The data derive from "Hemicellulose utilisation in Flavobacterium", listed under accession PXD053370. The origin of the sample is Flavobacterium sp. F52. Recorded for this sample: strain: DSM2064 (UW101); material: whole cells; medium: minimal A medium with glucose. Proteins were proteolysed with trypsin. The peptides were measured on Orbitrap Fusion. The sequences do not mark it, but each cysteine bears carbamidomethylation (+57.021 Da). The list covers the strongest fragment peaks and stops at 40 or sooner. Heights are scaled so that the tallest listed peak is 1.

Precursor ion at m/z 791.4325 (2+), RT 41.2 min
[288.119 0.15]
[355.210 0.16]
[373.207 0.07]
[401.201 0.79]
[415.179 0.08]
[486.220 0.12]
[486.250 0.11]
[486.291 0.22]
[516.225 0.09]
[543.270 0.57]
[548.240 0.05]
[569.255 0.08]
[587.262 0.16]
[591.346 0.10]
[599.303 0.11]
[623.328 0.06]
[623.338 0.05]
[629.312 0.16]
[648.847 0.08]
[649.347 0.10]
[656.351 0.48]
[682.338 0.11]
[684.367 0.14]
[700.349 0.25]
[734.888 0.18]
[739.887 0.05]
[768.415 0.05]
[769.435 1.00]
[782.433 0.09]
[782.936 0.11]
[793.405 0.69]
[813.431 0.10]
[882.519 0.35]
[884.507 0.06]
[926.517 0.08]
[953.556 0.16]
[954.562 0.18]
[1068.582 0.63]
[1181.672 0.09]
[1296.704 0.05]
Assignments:
769.44 → y(7)+
401.20 → b(4)+
1068.58 → y(10)+
543.27 → y(5)+
656.35 → y(6)+
882.52 → y(8)+
700.35 → b(7)+
734.89 → y(14)++
954.56 → y(9)+ isotope
629.31 → b(6)+
355.21 → y(3)+
953.56 → y(9)+
288.12 → internal-TAD
684.37 → y(13)++
682.34 → b(7)-H2O+
486.25 → y(4)+
782.94 → parent-H2O++ isotope
813.43 → b(8)+
649.35 → y(12)++ isotope
1181.67 → y(11)+
782.43 → parent-H2O++
926.52 → b(9)+
648.85 → y(12)++
415.18 → internal-ADID
373.21 → a(4)+
1296.70 → y(12)+
Putative peptide: ITADIDAIILGMHAK [99%]
PTMs: none; Formula: C70H120N18O21S; Monoisotopic mass: 1580.8596 Da; Intensity explained: 77%; Bond coverage: 12 of 14; Observed mass: 1580.850 Da; Stretches of unproven order: H13-K15